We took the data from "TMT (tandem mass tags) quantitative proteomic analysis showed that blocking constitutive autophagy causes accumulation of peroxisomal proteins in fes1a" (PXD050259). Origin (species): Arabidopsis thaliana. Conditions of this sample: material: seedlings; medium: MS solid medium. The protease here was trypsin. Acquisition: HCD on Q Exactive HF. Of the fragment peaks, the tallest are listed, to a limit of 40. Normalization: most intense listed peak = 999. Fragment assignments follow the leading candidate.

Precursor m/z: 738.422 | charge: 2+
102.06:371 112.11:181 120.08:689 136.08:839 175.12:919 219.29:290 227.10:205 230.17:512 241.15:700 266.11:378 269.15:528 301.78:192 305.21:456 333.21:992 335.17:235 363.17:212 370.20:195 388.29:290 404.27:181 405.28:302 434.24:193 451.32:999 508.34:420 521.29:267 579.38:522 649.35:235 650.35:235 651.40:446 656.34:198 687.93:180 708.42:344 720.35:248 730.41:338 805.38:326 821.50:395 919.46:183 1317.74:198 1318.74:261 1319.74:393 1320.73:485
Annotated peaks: 175.12 (y1+), 305.21 (intact tag), 102.06 (Imm-E), 730.41 (y6+)
Assignment: (tmtpro)-GGVIDEEALLR (prob. 0.60)
Measured neutral mass: 1474.829 Da